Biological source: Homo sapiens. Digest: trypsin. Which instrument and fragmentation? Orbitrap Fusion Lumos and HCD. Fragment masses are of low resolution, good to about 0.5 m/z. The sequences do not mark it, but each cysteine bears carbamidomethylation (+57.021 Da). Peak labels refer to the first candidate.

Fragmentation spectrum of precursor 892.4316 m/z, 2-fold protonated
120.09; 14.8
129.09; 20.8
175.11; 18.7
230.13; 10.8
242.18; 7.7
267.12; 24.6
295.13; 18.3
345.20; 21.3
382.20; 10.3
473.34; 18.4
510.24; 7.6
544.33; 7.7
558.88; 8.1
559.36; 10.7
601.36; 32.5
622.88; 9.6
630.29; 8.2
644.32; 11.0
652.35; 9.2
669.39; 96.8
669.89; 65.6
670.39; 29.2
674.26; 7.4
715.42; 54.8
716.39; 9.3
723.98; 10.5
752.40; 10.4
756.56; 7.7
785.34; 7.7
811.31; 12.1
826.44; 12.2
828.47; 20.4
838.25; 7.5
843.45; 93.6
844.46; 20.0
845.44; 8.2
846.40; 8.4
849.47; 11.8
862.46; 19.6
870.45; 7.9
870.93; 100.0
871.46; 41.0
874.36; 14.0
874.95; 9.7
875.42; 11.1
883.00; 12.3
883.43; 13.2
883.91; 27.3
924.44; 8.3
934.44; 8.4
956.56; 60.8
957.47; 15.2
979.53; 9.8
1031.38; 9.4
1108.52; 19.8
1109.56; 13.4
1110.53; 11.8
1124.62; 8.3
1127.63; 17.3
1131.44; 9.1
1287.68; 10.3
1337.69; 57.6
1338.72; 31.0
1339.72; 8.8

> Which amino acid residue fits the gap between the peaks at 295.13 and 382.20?
The spacing comes out at 87.07. That corresponds to serine (S), residue mass 87.03.

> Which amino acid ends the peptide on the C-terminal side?
Residue: arginine (R).

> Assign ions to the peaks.
y1+ 175.11, a2+ 267.12, b2+ 295.13, y3+ 345.20, b3+ 382.20, y4+ 473.34, y5+ 544.33, y6+ 601.36, y11++ 644.32, y7+ 715.42, y7+ isotope 716.39, b6-NH3+ 811.31, y8-NH3+ 826.44, b6+ 828.47, y8+ 843.45, y8+ isotope 844.46, prec-H2O++ 883.43, b7-NH3+ 924.44, y9+ 956.56, y9+ isotope 957.47, y10+ 1127.63, y11+ 1287.68

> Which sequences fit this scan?
FFSDCK[Carbamyl]IQNGAQGIR, probability 90%

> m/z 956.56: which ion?
The signal at m/z 956.56 is annotated y9+: the last 9 residues (IQNGAQGIR), charge 1+.

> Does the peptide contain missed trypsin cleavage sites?
Missed sites: 0.

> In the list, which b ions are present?
b2, b3 and b6.